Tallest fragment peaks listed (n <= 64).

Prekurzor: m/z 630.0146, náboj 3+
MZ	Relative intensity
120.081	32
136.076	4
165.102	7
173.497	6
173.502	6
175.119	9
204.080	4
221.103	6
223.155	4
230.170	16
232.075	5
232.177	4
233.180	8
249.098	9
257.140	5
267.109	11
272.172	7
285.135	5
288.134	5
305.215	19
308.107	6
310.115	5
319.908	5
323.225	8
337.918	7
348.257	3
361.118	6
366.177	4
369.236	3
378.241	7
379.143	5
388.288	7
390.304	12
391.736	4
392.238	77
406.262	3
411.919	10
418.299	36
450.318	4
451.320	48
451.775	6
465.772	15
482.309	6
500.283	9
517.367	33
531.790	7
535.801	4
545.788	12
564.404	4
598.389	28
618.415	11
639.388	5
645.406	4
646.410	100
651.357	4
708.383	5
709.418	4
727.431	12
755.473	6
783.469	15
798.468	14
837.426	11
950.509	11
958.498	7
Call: [+304.2071]-LVEHFC[+57.0215]AEFK[+304.2071] (99%)
Mods: a TMTpro tag on the N-terminus, carbamidomethylation on C6 and a TMTpro tag on K10; Calculated mass: 1887.0210 Da; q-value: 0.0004; Protein: Heat shock protein 105 kDa (Hsph1, Q66HA8)
Peak annotations: b3 (646.410) | b4^2 (392.238) | y1 (451.320) | b1 (418.299) | b2 (517.367) | immonium F (120.081) | y2 (598.389) | whole tag (305.215) | b5^2 (465.772) | b4 (783.469) | y4 (798.468) | b6^2 (545.788) | y3 (727.431) | a1 (390.304) | a3 (618.415) | internal-EH (267.109) | internal-EH-H2O (249.098) | y5 (958.498) | a4 (755.473) | internal-C[+57.0215]AE (361.118) | internal-FC[+57.0215] (308.107) | internal-HF-CO (257.140) | internal-HF (285.135) | internal-FC[+57.0215]A (379.143) | internal-C[+57.0215]A (232.075) | internal-C[+57.0215]A-CO (204.080) | y3-H2O (709.418) | internal-VEH (366.177)

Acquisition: Taxonomy: Rattus norvegicus. Recorded for this sample: material: whole brain. Digestion protease: trypsin. Recorded with HCD fragmentation (instrument: Orbitrap Fusion).